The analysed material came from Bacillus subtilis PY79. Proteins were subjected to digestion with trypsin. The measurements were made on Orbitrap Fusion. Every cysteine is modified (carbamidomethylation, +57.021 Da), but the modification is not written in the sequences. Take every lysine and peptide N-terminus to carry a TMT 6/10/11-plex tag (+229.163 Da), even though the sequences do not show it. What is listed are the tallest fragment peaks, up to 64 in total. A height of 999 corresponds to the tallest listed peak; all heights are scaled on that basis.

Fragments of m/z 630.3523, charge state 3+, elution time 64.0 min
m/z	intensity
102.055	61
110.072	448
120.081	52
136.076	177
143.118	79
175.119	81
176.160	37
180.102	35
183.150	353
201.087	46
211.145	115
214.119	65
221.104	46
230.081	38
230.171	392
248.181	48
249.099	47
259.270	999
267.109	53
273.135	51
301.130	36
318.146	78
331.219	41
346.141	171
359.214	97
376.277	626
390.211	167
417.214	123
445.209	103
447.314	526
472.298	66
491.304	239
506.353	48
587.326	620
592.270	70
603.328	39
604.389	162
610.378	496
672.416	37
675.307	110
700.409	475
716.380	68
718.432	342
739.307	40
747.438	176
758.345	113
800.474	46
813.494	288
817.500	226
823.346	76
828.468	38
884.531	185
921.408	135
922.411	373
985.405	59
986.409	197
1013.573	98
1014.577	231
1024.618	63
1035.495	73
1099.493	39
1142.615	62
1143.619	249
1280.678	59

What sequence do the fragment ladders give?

Precursor m/z 630.3523 at 3+ works out to 1888.035 Da neutral mass.

The y-ion series, read from the C-terminus, with a start of 19.018 (water plus a proton):
y1 376.277: +357.259 = K(+229.16)
y2 447.314: +71.037 = A
y3 610.378: +163.064 = Y
y4 747.438: +137.060 = H
Interval from the last y ion to the full peptide (MH+): 1141.60 = an unassigned stretch

The b series goes from the N-terminus, and its starting value is a proton (1.007):
b1 359.214: +358.207 = E with the terminal +229.16
b2 472.298: +113.084 = L/I
b3 587.326: +115.028 = D
b4 700.409: +113.083 = L/I
b5 813.494: +113.085 = L/I
b6 884.531: +71.037 = A
b7 1013.573: +129.042 = E
b8 1142.615: +129.042 = E

Peptide matched to the spectrum: EIDILAEEHYAK, computed mass 1888.035 Da. Caveat: nothing in these steps tells L from I.

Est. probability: 99%
Annotation: 102.055: imm(E), 110.072: imm(H), 136.076: imm(Y), 201.087: internal AE, 230.171: intact tag, 249.099: internal EH-H2O, 267.109: internal EH, 273.135: internal HY-CO, 301.130: internal HY, 331.219: a1, 359.214: b1, 376.277: y1, 447.314: y2, 472.298: b2, 587.326: b3, 610.378: y3, 672.416: a4, 700.409: b4, 747.438: y4, 813.494: b5, 884.531: b6, 1013.573: b7, 1142.615: b8